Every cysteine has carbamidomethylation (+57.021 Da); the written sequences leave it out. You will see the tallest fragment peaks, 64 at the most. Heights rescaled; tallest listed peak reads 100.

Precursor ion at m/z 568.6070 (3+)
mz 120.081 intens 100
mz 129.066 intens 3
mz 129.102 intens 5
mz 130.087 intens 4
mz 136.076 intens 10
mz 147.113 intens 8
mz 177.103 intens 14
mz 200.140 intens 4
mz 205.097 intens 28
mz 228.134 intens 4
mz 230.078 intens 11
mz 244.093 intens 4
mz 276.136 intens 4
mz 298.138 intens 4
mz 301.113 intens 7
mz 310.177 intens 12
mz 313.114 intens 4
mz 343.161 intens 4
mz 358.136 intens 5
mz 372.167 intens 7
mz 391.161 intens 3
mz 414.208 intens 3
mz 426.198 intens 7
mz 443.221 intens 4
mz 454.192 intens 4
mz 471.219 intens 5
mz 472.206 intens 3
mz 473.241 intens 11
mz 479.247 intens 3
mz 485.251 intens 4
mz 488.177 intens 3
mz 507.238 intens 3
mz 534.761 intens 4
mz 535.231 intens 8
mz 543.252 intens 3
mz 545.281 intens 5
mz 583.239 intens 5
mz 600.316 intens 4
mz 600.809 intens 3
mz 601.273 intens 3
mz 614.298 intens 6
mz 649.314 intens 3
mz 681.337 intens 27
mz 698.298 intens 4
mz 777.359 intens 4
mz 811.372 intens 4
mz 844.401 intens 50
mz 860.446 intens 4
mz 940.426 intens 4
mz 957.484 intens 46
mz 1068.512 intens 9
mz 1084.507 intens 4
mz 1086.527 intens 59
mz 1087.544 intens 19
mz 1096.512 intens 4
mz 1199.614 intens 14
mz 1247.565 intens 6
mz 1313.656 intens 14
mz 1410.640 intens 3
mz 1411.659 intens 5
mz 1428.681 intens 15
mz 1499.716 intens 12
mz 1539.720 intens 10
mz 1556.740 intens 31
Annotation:
147.11 → y1
310.18 → y2
473.24 → y3
681.34 → y5
844.40 → y6
957.48 → y7
479.25 → y7 2+
1086.53 → y8
1199.61 → y9
1313.66 → y10
1428.68 → y11
1499.72 → y12
1556.74 → y13
205.10 → b2
276.14 → b3
391.16 → b4
129.10 → y1-H2O
130.09 → y1-NH3
1068.51 → y8-H2O
534.76 → y8-H2O 2+
1411.66 → y11-NH3
488.18 → b5-NH3
177.10 → a2
129.07 → int GA
200.14 → int NL-CO
228.13 → int NL
230.08 → int DN
244.09 → int GAD
301.11 → int ADN
343.16 → int DNL
358.14 → int GADN
372.17 → int YHA
472.21 → int DNLE
485.25 → int IYHA
535.23 → int YHAY
120.08 → Imm-F
136.08 → Imm-Y
Match: FGADNLEIYHAYYK
Assignment confidence: very strong
Alternatives: none in contention
Modifications: none; Formula: C81H110N18O23; Theoretical neutral mass: 1702.7991 Da; Precursor error: +0.0 ppm; Explained intensity: 80%; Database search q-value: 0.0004; Protein's organism: Trichoplusia ni; Measured neutral mass: 1702.799 Da; Stretches of unproven order: H10-A11

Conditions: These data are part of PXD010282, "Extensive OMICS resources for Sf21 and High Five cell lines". The study's record names Spodoptera frugiperda and Trichoplusia ni. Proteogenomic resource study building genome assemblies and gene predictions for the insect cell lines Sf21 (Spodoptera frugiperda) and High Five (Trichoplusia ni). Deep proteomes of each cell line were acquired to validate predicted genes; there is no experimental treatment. Sample details: strain: High Five; material: cells; extract: tryptic peptides, high pH reversed-phase prefractionated; method: MaxQuant Andromeda peak list, HCD FTMS. The protease used was trypsin. Processing: isotope clusters collapsed and converted to charge 1; other peaks left as measured.